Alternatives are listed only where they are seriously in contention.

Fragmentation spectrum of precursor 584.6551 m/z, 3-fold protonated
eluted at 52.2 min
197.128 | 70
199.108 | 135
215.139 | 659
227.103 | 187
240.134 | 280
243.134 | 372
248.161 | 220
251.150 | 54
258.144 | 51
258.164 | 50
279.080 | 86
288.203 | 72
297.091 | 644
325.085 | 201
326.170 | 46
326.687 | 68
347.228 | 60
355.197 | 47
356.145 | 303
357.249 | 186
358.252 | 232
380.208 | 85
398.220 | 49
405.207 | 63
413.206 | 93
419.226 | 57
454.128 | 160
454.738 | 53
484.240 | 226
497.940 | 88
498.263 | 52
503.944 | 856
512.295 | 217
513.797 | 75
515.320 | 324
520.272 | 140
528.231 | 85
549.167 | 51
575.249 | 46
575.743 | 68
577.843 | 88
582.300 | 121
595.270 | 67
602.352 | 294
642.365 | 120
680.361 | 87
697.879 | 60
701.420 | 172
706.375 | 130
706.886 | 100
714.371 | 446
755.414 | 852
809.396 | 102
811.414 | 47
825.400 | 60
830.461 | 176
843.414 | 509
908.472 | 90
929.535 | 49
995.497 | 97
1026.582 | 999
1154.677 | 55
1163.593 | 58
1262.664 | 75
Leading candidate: IQ[Deamidated]PEEKPVEVSPAVTK [0.98]
Formula: C78H130N18O27; Calculated mass: 1750.9353 Da; Mass error: +4.7 ppm; Intensity explained: 61%; From protein: Spartin (SPART, Q8N0X7); Protein's organism: Homo sapiens; Order not shown by the fragments: I1-Q2, P12-A13, T15-K16
Annotation: [(248.161, "y2"), (347.228, "y3"), (515.320, "y5"), (258.164, "y5++"), (602.352, "y6"), (701.420, "y7"), (830.461, "y8"), (929.535, "y9"), (1026.582, "y10"), (513.797, "y10++"), (1154.677, "y11"), (577.843, "y11++"), (642.365, "y12++"), (706.886, "y13++"), (755.414, "y14++"), (503.944, "y14+++"), (243.134, "b2"), (697.879, "y13-H2O++"), (811.414, "y15-NH3++"), (215.139, "a2"), (197.128, "internal-PV"), (199.108, "internal-Q[Deamidated]P-CO"), (227.103, "internal-Q[Deamidated]P"), (240.134, "internal-EK-H2O"), (258.144, "internal-EK"), (326.170, "internal-PVE"), (355.197, "internal-EKP"), (356.145, "internal-Q[Deamidated]PE"), (413.206, "internal-EVSP"), (484.240, "internal-PEEK"), (680.361, "internal-PEEKPV")]

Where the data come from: The sample was sourced from Homo sapiens. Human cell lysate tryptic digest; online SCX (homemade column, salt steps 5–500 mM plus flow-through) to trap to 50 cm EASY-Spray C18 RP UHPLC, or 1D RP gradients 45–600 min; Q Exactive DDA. Proteolysis was carried out with trypsin. Frag. method: HCD.